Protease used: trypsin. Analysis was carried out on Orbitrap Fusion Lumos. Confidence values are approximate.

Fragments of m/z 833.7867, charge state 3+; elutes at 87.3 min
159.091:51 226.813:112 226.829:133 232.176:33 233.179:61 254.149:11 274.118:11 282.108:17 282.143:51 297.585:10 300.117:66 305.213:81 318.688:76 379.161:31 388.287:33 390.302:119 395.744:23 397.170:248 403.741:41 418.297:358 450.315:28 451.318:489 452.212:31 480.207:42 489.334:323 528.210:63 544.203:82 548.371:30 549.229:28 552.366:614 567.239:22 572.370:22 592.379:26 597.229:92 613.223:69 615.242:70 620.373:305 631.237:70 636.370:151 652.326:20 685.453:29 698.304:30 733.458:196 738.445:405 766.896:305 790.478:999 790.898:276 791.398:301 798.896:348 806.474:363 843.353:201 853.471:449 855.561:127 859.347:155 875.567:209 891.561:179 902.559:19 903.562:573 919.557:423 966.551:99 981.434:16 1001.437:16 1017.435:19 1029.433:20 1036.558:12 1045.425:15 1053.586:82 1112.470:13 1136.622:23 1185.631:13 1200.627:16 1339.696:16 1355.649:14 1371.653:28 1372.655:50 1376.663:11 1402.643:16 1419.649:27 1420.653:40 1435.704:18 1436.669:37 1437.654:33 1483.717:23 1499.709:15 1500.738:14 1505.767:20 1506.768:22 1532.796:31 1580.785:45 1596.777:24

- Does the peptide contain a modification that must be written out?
  Yes. To be listed: a TMTpro tag on the N-terminus, oxidation on M11 and a TMTpro tag on K17.

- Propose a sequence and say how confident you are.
  - [TMTpro]-IAMLGIPPSDM[Oxidation]SIDWTK[TMTpro] 0.90
- [TMTpro]-IAM[Oxidation]LGIPPSDMSIDWTK[TMTpro] 0.05
Localization is not certain.

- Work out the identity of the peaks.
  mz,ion
159.091,W immonium
282.108,internal-PSD-H2O
282.143,internal-PPS
300.117,internal-PSD
305.213,whole tag
390.302,a1
397.170,internal-PPSD
418.297,b1
451.318,y1
489.334,b2
544.203,internal-PPSDM[Oxidation]
552.366,y2
592.379,a3
620.373,b3
631.237,internal-PPSDM[Oxidation]S
733.458,b4
738.445,y3
766.896,y11-CH4SO^2+
790.478,b5
798.896,y11^2+
853.471,y4
875.567,a6
903.562,b6
966.551,y5
1036.558,y6-NH3
1053.586,y6
1136.622,y7-CH4SO
1200.627,y7
1532.796,y11-CH4SO
1596.777,y11

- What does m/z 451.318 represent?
  For m/z 451.318, the assignment is y1: the last residue (K), charge 1+.

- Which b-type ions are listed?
  b1, b2, b3, b4, b5 and b6.